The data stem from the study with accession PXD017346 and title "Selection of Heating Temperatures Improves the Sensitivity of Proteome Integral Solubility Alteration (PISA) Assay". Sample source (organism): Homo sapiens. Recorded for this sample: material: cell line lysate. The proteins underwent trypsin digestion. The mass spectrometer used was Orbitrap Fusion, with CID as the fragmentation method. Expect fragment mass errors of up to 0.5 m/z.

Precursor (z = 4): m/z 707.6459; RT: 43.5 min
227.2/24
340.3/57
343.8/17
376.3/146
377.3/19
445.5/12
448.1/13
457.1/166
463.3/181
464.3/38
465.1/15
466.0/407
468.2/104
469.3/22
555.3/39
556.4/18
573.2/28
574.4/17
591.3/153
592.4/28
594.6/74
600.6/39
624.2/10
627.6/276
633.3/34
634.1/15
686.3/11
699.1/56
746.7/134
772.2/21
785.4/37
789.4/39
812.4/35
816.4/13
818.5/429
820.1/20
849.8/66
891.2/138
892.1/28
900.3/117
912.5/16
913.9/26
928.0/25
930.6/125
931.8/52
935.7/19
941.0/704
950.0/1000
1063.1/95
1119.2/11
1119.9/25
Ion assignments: 466.0 [y6++] | 463.3 [y2] | 591.3 [y3] | 376.3 [y1] | 891.2 [b15-H2O++] | 930.6 [y6] | 900.3 [b15++] | 849.8 [b14++] | 464.3 [y2 13C] | 592.4 [y3 13C] | 377.3 [y1 13C]
Candidates, best first:
1) [+229.1629]-VALSGLDVYAHNVETVPELQSK[+229.1629]	90%
Modifications: a TMT 6/10/11-plex tag on the N-terminus and a TMT 6/10/11-plex tag on K22
Molecular formula: C121[13C]8H209N29[15N]2O39
Explained intensity: 27%
Bonds covered: 6 of 21
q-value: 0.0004
Protein: Lipoyl synthase, mitochondrial (LIAS, O43766)
Organism: Homo sapiens
Observed mass: 2826.554 Da